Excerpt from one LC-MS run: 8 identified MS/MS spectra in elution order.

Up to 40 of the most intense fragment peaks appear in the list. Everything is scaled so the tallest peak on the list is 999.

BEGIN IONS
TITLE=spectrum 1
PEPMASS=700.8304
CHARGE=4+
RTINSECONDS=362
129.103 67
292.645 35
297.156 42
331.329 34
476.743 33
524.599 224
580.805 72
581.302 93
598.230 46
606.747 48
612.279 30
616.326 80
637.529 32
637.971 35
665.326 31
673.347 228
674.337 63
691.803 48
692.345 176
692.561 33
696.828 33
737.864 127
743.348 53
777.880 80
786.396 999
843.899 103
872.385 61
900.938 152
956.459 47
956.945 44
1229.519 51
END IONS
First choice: ANKNNSENQNDPENAGSEGKEERLR
Probability: 90%
Other contenders: none found
Peak identities:
| m/z | ion |
|---|---|
| 297.156 | b3-NH3+ |
| 524.599 | y14+++ |
| 580.805 | y10++ |
| 581.302 | y10++ iso1 |
| 606.747 | b11-NH3++ |
| 612.279 | b6-NH3+ |
| 616.326 | y11++ |
| 673.347 | y12++ |
| 737.864 | y13++ |
| 777.880 | y14-NH3++ |
| 786.396 | y14++ |
| 843.899 | y15++ |
| 872.385 | b8+ |
| 900.938 | y16++ |
| 956.459 | y17-NH3++ |
| 1229.519 | b11+ |

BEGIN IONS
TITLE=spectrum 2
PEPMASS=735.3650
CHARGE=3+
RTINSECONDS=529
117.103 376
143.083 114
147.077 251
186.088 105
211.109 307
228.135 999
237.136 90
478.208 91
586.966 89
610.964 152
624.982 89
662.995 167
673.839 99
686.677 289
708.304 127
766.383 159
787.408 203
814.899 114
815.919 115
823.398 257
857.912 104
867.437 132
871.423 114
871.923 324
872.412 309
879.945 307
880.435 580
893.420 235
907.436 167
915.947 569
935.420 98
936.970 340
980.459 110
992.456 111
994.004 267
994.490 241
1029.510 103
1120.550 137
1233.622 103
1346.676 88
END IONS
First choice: VQPDHQTEGKPVGSIGQNNAAG
Probability: 90%
Other contenders: none found
Peak identities:
| m/z | ion |
|---|---|
| 143.083 | internal AA |
| 147.077 | y2+ |
| 186.088 | internal GQ |
| 211.109 | b2-NH3+ |
| 228.135 | b2+ |
| 478.208 | internal QPDH |
| 708.304 | internal PDHQTE |
| 787.408 | b15++ |
| 815.919 | b16++ |
| 871.423 | b17-NH3++ |
| 879.945 | b17++ |
| 907.436 | a8+ |
| 935.420 | b8+ |
| 936.970 | b18++ |
| 980.459 | y20-NH3++ |
| 992.456 | b9+ |
| 994.004 | b19++ |
| 1029.510 | b20++ |
| 1120.550 | b10+ |

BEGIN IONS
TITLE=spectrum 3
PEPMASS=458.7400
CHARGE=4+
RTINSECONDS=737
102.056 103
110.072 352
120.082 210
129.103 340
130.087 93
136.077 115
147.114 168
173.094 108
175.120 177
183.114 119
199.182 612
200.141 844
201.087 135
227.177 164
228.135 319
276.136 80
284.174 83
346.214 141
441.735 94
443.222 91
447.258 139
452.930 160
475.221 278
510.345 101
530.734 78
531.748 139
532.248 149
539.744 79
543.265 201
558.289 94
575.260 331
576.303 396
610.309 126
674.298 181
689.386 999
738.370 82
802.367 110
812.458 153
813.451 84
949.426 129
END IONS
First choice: ILNM[+15.9949]HGHENPYLLHK
Probability: 90%
Other contenders: none found
Peak identities:
| m/z | ion |
|---|---|
| 102.056 | imm(E) |
| 110.072 | imm(H) |
| 129.103 | y1-H2O+ |
| 130.087 | y1-NH3+ |
| 136.077 | imm(Y) |
| 147.114 | y1+ |
| 199.182 | a2+ |
| 227.177 | b2+ |
| 284.174 | y2+ |
| 510.345 | y4+ |
| 531.748 | b9++ |
| 532.248 | b9++ iso1 |
| 802.367 | b7-NH3+ |
Likely interfering peptide: NLLETAQK (2+, m/z 458.76): b2+ 228.135, y3+ 346.214, y4+ 447.258, y5+ 576.303, y6+ 689.386

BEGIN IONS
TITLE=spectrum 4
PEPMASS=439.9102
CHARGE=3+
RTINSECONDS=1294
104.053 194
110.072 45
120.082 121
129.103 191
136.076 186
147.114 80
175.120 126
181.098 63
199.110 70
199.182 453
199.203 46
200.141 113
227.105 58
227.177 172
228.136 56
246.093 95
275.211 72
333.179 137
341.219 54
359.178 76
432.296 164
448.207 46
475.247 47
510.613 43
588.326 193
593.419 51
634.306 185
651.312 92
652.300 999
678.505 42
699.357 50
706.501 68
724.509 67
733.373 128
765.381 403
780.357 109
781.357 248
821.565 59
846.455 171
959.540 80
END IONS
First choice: MNILLVDDEKK
Probability: 99%
Other contenders: none found
Peak identities:
| m/z | ion |
|---|---|
| 104.053 | imm(M) |
| 129.103 | y1-H2O+ |
| 147.114 | y1+ |
| 246.093 | b2+ |
| 275.211 | y2+ |
| 359.178 | b3+ |
| 634.306 | y5+ |
| 733.373 | y6+ |
| 846.455 | y7+ |
| 959.540 | y8+ |

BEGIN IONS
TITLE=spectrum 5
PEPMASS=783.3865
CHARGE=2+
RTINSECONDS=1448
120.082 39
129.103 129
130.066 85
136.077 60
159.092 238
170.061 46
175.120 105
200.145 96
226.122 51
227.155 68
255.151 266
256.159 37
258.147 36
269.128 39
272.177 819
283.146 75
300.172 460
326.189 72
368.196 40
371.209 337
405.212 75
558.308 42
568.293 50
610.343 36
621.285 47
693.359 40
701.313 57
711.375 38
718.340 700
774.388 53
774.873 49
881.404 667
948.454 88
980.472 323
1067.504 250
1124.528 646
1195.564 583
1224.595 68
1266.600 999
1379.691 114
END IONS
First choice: WLAAGSVYPSETER
Probability: 99%
Other contenders: none found
Peak identities:
| m/z | ion |
|---|---|
| 136.077 | imm(Y) |
| 159.092 | imm(W) |
| 175.120 | y1+ |
| 272.177 | a2+ |
| 300.172 | b2+ |
| 371.209 | b3+ |
| 405.212 | y3+ |
| 568.293 | b6-H2O+ |
| 621.285 | y5+ |
| 701.313 | y6-NH3+ |
| 718.340 | y6+ |
| 774.388 | precursor-H2O++ |
| 774.873 | precursor-NH3++ |
| 881.404 | y7+ |
| 980.472 | y8+ |
| 1067.504 | y9+ |
| 1124.528 | y10+ |
| 1195.564 | y11+ |
| 1266.600 | y12+ |
| 1379.691 | y13+ |

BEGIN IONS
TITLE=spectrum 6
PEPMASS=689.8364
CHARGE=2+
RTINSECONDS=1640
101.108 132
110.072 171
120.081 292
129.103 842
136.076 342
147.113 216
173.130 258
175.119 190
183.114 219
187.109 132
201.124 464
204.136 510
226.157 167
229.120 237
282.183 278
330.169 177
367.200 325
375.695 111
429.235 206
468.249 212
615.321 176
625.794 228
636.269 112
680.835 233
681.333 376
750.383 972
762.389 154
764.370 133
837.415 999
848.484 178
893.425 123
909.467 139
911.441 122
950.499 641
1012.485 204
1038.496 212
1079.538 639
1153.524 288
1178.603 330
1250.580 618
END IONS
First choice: KPDEFFFTYGK
Probability: 90%
Other contenders: none found
Peak identities:
| m/z | ion |
|---|---|
| 101.108 | a1+ |
| 120.081 | imm(F) |
| 129.103 | y1-H2O+ |
| 136.076 | imm(Y) |
| 147.113 | y1+ |
| 187.109 | y2-NH3+ |
| 204.136 | y2+ |
| 226.157 | b2+ |
| 367.200 | y3+ |
| 468.249 | y4+ |
| 615.321 | y5+ |
| 625.794 | y10++ |
| 636.269 | internal PDEFF |
| 680.835 | precursor-H2O++ |
| 681.333 | precursor-NH3++ |
| 762.389 | y6+ |
| 764.370 | b6+ |
| 893.425 | b7-H2O+ |
| 909.467 | y7+ |
| 911.441 | b7+ |
| 1012.485 | b8+ |
| 1038.496 | y8+ |
| 1153.524 | y9+ |
| 1250.580 | y10+ |

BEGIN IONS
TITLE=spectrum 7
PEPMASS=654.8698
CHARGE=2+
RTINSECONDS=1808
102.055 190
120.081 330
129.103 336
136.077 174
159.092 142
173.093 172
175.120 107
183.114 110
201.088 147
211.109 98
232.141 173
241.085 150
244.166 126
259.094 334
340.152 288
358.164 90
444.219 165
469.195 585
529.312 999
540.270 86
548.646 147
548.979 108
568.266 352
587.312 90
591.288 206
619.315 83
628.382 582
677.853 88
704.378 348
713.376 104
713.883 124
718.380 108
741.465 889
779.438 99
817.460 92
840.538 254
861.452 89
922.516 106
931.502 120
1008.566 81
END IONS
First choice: [-17.0265]-QVEEVIVPVASR
Probability: 99%
Other contenders: none found
Peak identities:
| m/z | ion |
|---|---|
| 102.055 | imm(E) |
| 175.120 | y1+ |
| 183.114 | a2+ |
| 211.109 | b2+ |
| 241.085 | internal EE-H2O |
| 259.094 | internal EE |
| 340.152 | b3+ |
| 358.164 | internal VEE |
| 469.195 | b4+ |
| 529.312 | y5+ |
| 540.270 | a5+ |
| 568.266 | b5+ |
| 628.382 | y6+ |
| 741.465 | y7+ |
| 840.538 | y8+ |

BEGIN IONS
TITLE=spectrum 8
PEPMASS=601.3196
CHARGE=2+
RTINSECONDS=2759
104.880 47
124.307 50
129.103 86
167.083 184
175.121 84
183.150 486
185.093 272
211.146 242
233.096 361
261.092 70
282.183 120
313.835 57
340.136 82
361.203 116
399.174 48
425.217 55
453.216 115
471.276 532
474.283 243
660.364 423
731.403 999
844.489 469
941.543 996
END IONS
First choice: EMPLAWLWR
Probability: 99%
Other contenders: none found
Peak identities:
| m/z | ion |
|---|---|
| 175.121 | y1+ |
| 183.150 | internal PL-CO |
| 211.146 | internal PL |
| 233.096 | a2+ |
| 261.092 | b2+ |
| 282.183 | internal PLA |
| 340.136 | b3-H2O+ |
| 361.203 | y2+ |
| 453.216 | b4-H2O+ |
| 471.276 | y7++ |
| 474.283 | y3+ |
| 660.364 | y4+ |
| 731.403 | y5+ |
| 844.489 | y6+ |
| 941.543 | y7+ |

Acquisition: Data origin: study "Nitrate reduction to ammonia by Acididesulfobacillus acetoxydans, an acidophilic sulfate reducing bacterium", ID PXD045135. Taxonomy: Acididesulfobacillus acetoxydans. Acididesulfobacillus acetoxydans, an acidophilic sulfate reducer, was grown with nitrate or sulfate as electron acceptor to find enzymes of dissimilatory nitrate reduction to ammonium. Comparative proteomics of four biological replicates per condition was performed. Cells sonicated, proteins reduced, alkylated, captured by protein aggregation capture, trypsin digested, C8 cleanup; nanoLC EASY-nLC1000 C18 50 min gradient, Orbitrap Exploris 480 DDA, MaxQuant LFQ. Recorded for this sample: strain: DSM 29876; material: cells; medium: anoxic basal medium with glycerol and yeast extract; time: mid-exponential phase; treatment: nitrate as electron acceptor (20 mM nitrate). The proteins underwent trypsin digestion. Instrument and fragmentation method: Orbitrap Exploris 480, HCD.